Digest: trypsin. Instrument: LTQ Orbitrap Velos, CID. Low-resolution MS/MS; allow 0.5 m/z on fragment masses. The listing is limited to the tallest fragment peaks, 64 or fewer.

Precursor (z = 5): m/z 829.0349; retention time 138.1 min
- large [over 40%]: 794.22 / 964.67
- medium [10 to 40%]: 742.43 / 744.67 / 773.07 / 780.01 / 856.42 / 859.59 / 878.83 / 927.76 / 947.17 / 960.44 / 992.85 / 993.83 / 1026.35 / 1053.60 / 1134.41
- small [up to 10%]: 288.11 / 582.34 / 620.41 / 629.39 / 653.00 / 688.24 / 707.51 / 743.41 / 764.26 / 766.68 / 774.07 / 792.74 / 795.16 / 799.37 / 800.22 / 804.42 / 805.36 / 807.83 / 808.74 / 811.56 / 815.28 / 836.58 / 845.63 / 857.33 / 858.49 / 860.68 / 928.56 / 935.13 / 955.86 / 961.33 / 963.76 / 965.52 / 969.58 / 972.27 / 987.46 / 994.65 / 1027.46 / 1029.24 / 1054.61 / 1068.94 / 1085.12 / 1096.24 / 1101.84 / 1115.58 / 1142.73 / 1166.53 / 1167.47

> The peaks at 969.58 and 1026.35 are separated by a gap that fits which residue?
Spacing 56.77 -> glycine (G), residue mass 57.02.

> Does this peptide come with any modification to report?
Yes. To be listed: a TMT 6/10/11-plex tag on the N-terminus, N-ethylmaleimide on C11 and N-ethylmaleimide on C31.

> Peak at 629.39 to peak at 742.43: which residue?
The interval measures 113.04 and matches leucine or isoleucine (L/I), residue mass 113.08.

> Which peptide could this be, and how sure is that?
[TMT6plex]-GVENIPVDIHC[Nethylmaleimide]GEPLQIDHLVFVVHGIGPAC[Nethylmaleimide]DLR
Reliability: 99%

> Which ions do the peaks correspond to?
288.11 [y2], 582.34 [y10^2], 629.39 [b4], 742.43 [b5], 743.41 [b5 iso1], 799.37 [y6], 800.22 [y6 iso1], 804.42 [y14^2], 807.83 [b19^3], 856.42 [y7], 857.33 [y7 iso1], 859.59 [b13^2], 878.83 [b21^3], 927.76 [b22^3], 947.17 [y24^3], 964.67 [b15^2], 969.58 [y8], 993.83 [b24^3], 1026.35 [y9], 1027.46 [y9 iso1], 1053.60 [b8], 1054.61 [b8 iso1], 1085.12 [b17^2], 1142.73 [b18^2]

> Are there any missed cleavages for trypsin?
None.

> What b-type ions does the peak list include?
b4, b5, b8, b13, b15, b17, b18, b19, b21, b22 and b24.